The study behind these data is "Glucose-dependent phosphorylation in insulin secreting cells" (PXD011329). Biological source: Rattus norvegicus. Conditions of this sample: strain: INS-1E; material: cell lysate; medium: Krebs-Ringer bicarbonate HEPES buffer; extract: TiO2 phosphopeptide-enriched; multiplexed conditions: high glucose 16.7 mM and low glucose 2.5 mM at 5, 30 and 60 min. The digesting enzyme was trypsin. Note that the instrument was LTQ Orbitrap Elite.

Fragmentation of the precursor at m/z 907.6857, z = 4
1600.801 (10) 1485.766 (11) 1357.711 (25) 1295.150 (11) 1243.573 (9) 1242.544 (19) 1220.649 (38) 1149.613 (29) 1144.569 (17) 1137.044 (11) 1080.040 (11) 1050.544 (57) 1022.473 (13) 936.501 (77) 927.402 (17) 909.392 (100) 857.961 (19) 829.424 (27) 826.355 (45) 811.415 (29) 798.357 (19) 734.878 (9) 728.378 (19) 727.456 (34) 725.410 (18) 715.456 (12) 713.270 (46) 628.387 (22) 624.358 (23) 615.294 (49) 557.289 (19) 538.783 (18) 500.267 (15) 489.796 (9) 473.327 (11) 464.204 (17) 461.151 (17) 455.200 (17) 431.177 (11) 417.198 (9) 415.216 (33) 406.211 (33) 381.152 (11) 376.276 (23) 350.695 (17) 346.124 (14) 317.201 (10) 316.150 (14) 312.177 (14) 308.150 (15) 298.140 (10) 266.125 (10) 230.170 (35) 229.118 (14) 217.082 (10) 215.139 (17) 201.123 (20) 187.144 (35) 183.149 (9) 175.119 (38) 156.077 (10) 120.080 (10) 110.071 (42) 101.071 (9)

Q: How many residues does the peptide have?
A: 31 residues.

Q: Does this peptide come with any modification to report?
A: Yes, a TMT 6/10/11-plex tag on the N-terminus and phosphorylation on S3.

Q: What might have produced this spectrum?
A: (+229.16)-SNS(+79.97)DITISDIDTEDVLDQHAVNPNTGAALHR, probability 95% or (+229.16)-S(+79.97)NSDITISDIDTEDVLDQHAVNPNTGAALHR, probability 5%

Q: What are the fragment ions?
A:
y1 +R	175.12
y2 +H	312.18
y6	624.36
y7 +T	725.41
y9 +PN	936.50
y10 +N	1050.54
y11 +V	1149.61
y12 +A	1220.65
y13 +H	1357.71
y14 +Q	1485.77
y15 +D	1600.80
y21++	1137.04
b1 +(+229.16)-S	317.20
b4 +NS(+79.97)D	713.27
b5 +I	826.36
b6 +T	927.40
b9 +ISD	1242.54
y14-NH3++	734.88
b3-H3PO4	500.27
b4-H3PO4	615.29
b5-H3PO4	728.38
b6-H3PO4	829.42
b6-H2O	909.39
b7-H2O	1022.47
b9-H3PO4	1144.57
a5	798.36
IT-CO internal	187.14
IS internal	201.12
IT internal	215.14
DT internal	217.08
DI internal	229.12
QH internal	266.13
ISD-H2O internal	298.14
ISD internal	316.15
DTE internal	346.12
DQH internal	381.15
TISD internal	417.20
SDID internal	431.18
DTED internal	461.15
immonium Q	101.07
immonium H	110.07
intact tag	230.17

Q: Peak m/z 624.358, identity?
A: That peak, m/z 624.358, is y6: the last 6 residues (GAALHR), charge 1+.

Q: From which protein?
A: Signal-induced proliferation-associated 1-like protein 2 (Sipa1l2, Q5JCS6), residues 161 to 191; the same sequence is also encoded elsewhere (other genes: 1).

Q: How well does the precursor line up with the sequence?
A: The calculated value is m/z 907.6836, and the resulting error is +2.3 ppm.

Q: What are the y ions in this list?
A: y1, y2, y6, y7, y9, y10, y11, y12, y13, y14, y15 and y21.